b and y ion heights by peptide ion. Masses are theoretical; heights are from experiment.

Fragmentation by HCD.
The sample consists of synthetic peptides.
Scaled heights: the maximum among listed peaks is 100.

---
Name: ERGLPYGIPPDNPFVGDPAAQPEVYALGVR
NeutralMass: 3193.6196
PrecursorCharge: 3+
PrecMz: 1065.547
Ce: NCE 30
mz: [886.478,1003.557,1370.743,1155.082,1542.791,1131.616,685.875,1309.654,456.257,1202.653,1195.611,773.394,678.393,502.282,331.209,826.925,1824.891,703.857,1273.690,175.119,716.373,655.330,777.462,515.330,1485.770,943.494,444.293,1641.859,983.531,1096.542,1032.513,1652.843,906.504,961.476,274.187,1553.775,1709.865,492.269,286.151]
intensity: [100,62,38,27,16,14,14,11,9,9,9,9,7,6,6,6,6,5,5,5,4,4,4,4,4,3,3,3,3,2,2,2,2,1,1,1,1,1,1]
assignment: ["b8","y9","y13","y22^2","y15","y10","y13^2","b12","b4","y11","b11","b7","y6","y9^2","y3","b15^2","b17","b13^2","y12","y1","b6","b12^2","y7","y5","y14","y18^2","y4","y16","b9","b21^2","b20^2","b15","y8","b18^2","y2","b14","b16","b9^2","b2"]

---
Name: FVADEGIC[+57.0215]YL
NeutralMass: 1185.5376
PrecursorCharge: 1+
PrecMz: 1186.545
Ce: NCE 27
mz: [732.356,455.196,619.272,892.387,433.208,562.251,940.408,869.371,625.301,754.344,247.144,318.181,568.280]
intensity: [100,71,70,59,39,30,20,19,18,18,15,10,9]
assignment: ["b7","y3","b6","b8","b4","b5","y8","y7","y5","y6","b2","b3","y4"]

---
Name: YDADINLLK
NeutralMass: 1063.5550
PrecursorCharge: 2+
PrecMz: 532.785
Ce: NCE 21
mz: [786.472,279.098,901.499,715.435,600.408,487.324,350.135,147.113,465.162,260.197,578.246,373.281,918.457,393.740,692.289,244.166,451.253]
intensity: [100,75,40,22,15,12,10,8,7,5,3,3,2,1,1,1,1]
assignment: ["y7","b2","y8","y6","y5","y4","b3","y1","b4","y2","b5","y3","b8","y7^2","b6","y4^2","y8^2"]

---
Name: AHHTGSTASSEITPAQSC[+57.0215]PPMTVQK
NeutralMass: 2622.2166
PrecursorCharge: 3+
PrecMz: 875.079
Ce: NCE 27
mz: [672.326,800.433,1343.645,640.797,533.731,1280.587,1047.496,590.273,1066.455,722.850,1179.539,832.387,788.871,960.464,724.842,1175.555,475.287,1444.692,400.720,912.402,425.694,591.263,275.171,374.240,689.323,1246.592,588.281,703.381,147.113,209.103,763.348,1576.735,850.380]
intensity: [100,86,81,74,50,50,36,34,34,31,27,16,15,15,13,13,10,10,10,10,9,9,9,9,8,8,8,7,7,6,6,6,6]
assignment: ["y12^2","y7","y12","b13^2","b11^2","b13","y9","b12^2","b11","y13^2","b12","b17^2","b16^2","y8","b15^2","y10","y4","y13","y7^2","b18^2","b9^2","b6","y2","y3","b14^2","y11","y10^2","y6","y1","b2","b8","b16","b9"]